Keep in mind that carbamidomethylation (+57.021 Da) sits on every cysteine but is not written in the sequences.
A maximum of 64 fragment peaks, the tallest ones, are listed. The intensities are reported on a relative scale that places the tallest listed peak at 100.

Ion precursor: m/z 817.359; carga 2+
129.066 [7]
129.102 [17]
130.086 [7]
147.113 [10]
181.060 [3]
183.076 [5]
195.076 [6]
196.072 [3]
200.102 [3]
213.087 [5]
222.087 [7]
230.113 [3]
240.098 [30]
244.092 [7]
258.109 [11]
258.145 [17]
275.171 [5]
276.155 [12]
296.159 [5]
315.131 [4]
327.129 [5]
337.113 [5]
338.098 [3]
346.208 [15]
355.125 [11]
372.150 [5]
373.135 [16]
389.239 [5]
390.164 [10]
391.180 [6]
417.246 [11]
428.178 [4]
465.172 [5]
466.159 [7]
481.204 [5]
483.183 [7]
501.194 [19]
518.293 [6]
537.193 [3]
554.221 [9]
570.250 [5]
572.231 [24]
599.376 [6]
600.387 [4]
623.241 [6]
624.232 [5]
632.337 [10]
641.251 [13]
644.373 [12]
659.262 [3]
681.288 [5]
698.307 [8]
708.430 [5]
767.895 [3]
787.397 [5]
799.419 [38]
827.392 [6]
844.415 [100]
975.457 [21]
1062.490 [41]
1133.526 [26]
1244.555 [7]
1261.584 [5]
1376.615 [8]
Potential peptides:
1) (+42.01)-NTDQASMPDNTAAQK	fairly confident, 85%
Observed mass: 1632.703 Da
Order not fixed by the main ion series: N1-T2, P8-D9
Assignments: a1 129.066, y1-H2O 129.102, y1-NH3 130.086, y1 147.113, internal QA 200.102, internal PD 213.087, a2 230.113, b2-H2O 240.098, internal DQ 244.092, b2 258.109, y2-NH3 258.145, y2 275.171, internal DQA 315.131, internal PDN 327.129, y3 346.208, b3-H2O 355.125, b3 373.135, y4 417.246, internal PDNT 428.178, b4-H2O 483.183, b4 501.194, y5 518.293, b5-H2O 554.221, internal PDNTAA 570.250, b5 572.231, y6 632.337, b6-H2O 641.251, b6 659.262, y8-NH3 827.392, y8 844.415, y9 975.457, y10 1062.490, y11 1133.526, y12-NH3 1244.555, y12 1261.584, y13 1376.615

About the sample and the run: The specimen is from Mus musculus. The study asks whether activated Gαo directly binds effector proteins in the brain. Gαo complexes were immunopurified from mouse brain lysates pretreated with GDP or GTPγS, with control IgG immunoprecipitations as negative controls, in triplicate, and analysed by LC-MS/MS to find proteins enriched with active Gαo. Sample conditions: material: whole brain lysate immunoprecipitate; treatment: control IgG IP; extract: gel plug in-gel tryptic digest. The digest was prepared with trypsin. Spectra from Q Exactive Plus.